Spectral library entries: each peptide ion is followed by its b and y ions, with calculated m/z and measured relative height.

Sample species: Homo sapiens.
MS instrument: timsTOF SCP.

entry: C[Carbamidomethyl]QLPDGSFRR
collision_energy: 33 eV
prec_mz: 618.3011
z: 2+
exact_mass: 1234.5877
m_z: [289.096,402.181,478.288,565.320,614.260,622.342,737.369,834.422,947.506,1061.483]
intensity: [89,84,49,33,51,95,55,100,45,41]
assignment: ["b2","b3","y3","y4","b5","y5","y6","y7","y8","b9"]

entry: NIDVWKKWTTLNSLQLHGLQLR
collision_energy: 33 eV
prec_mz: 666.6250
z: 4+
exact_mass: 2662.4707
m_z: [228.134,288.203,343.161,362.217,416.262,418.759,442.230,482.788,529.346,535.793,582.846,586.367,628.309,639.867,696.410,723.426,746.933,797.457,836.510,890.497,954.544,964.569,1077.653]
intensity: [39,33,32,100,51,25,33,27,37,43,36,73,14,33,20,57,42,33,28,39,27,31,17]
assignment: ["b2","y2","b3","y6^2","y3","y7^2","b4","y8^2","y4","b8^2","y10^2","y5","b5","y11^2","y12^2","y6","y13^2","y14^2","y7","y15^2","y16^2","y8","y9"]

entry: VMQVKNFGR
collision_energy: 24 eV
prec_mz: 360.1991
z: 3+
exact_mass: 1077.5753
m_z: [232.140,311.177,359.175,360.711,379.209,424.741,458.243,490.261,493.252,621.347,720.415,848.474]
intensity: [20,23,17,17,90,18,17,30,68,100,31,16]
assignment: ["y2","y5^2","b3","y6^2","y3","y7^2","b4","y8^2","y4","y5","y6","y7"]

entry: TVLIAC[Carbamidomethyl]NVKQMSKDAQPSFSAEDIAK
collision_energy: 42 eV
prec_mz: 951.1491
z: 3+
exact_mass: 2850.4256
m_z: [201.123,314.207,331.234,427.292,498.329,532.767,564.316,575.304,646.341,733.373,753.875,772.402,794.913,797.391,871.471,894.461,1064.526,1177.559]
intensity: [45,100,28,65,44,43,37,14,16,44,40,61,46,29,7,42,24,35]
assignment: ["b2","b3","y3","b4","b5","y10^2","b10^2","y5","y6","y7","y14^2","b7","b14^2","y15^2","b8","b16^2","y10","y21^2"]

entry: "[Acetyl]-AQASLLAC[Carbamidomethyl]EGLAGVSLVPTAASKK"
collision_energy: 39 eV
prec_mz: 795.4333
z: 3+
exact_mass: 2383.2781
m_z: [242.114,313.151,351.711,362.240,400.183,433.277,513.267,605.362,626.351,699.919,702.414,801.483,844.456,879.975,914.567,936.517,1001.599,1036.575,1157.689]
intensity: [100,41,44,44,73,52,52,32,37,44,75,44,20,67,22,32,16,36,19]
assignment: ["b2","b3","y7^2","y3","b4","y4","b5","y6","b6","y15^2","y7","y8","y17^2","y18^2","y9","y19^2","y10","y21^2","y12"]

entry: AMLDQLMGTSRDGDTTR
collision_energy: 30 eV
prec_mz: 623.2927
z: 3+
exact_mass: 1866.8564
m_z: [203.085,316.169,377.214,431.196,454.215,504.739,533.250,549.263,559.254,598.770,655.312,664.290,672.339,719.341,776.855,803.379,833.397,1065.492,1196.532]
intensity: [18,22,59,27,35,42,87,38,15,75,42,4,9,42,100,50,34,20,8]
assignment: ["b2","b3","y3","b4","y8^2","y9^2","y10^2","y5","b5","y11^2","y12^2","y6","b6","y13^2","y14^2","b7","y15^2","y10","y11"]

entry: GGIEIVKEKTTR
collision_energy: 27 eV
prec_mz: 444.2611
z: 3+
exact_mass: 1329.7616
m_z: [276.167,357.177,377.214,381.727,431.261,470.261,487.803,505.309,552.325,569.329,608.867,634.352,762.447,861.515]
intensity: [11,26,52,100,69,16,83,78,95,35,72,51,50,35]
assignment: ["y2","b4","y3","y6^2","y7^2","b5","y8^2","y4","y9^2","b6","y10^2","y5","y6","y7"]

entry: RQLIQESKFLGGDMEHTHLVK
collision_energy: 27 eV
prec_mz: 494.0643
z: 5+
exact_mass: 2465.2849
m_z: [246.181,285.167,398.251,492.285,496.324,565.819,583.785,597.372,612.296,734.431,768.436,849.935,863.473]
intensity: [93,10,69,35,47,55,97,98,100,31,51,56,47]
assignment: ["y2","b2","b3","b8^2","y4","b9^2","y10^2","y5","y11^2","y6","b6","y15^2","y7"]

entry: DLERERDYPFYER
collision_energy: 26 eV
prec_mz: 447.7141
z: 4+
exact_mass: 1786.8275
m_z: [304.162,356.177,400.206,457.720,467.225,539.252,587.778,614.293,643.305,780.365]
intensity: [43,74,22,99,100,68,30,56,26,54]
assignment: ["y2","y5^2","b6^2","b7^2","y3","b8^2","b9^2","y4","b5","y11^2"]

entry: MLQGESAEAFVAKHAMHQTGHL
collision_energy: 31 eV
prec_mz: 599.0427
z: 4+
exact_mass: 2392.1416
m_z: [245.132,269.161,326.182,373.190,427.230,430.212,516.246,555.289,580.293,615.812,665.346,692.347,738.880,774.399,823.388,838.920,874.438,894.425,917.954,1031.484,1230.616]
intensity: [39,96,44,100,52,12,67,18,28,69,54,60,41,29,36,23,15,27,24,25,7]
assignment: ["b2","y2","y3","b3","y4","b4","y9^2","y5","y10^2","y11^2","y12^2","y6","y13^2","y14^2","y7","y15^2","y16^2","y8","y17^2","y9","y11"]

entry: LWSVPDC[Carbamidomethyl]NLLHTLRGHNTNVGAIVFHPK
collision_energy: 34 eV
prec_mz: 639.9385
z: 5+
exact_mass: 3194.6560
m_z: [244.166,300.171,381.224,387.203,528.293,541.311,627.361,648.857,668.329,717.386,740.445,775.395,868.504,967.572,972.424,999.543,1056.085]
intensity: [100,59,53,50,53,35,29,59,60,54,33,33,33,15,31,18,47]
assignment: ["y2","b2","y3","b3","y4","y10^2","y5","y12^2","b11^2","y13^2","y6","b13^2","y8","y9","b8","y18^2","y19^2"]

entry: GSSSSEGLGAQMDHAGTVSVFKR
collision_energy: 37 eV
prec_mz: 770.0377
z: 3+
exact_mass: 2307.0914
m_z: [303.214,319.125,406.157,450.282,482.782,535.199,549.351,551.312,592.221,608.825,636.383,674.346,735.451,738.375,762.326,802.404,836.499,858.946,887.457,893.520,951.978,961.422,964.557,995.494,1101.616,1216.643,1347.684]
intensity: [74,74,56,100,59,72,27,87,77,82,54,24,52,79,34,86,45,55,57,95,28,9,57,97,43,55,60]
assignment: ["y2","b4","b5","y3","y9^2","b6","y4","y10^2","b7","y11^2","y5","y12^2","y6","y13^2","b9","y15^2","y7","y16^2","y17^2","y8","y18^2","b11","y9","y19^2","y10","y11","y12"]

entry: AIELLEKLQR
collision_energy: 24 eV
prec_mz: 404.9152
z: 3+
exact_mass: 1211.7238
m_z: [303.178,393.745,416.262,544.357,673.399,786.483,899.567,1028.610]
intensity: [68,75,73,100,55,100,59,77]
assignment: ["y2","y6^2","y3","y4","y5","y6","y7","y8"]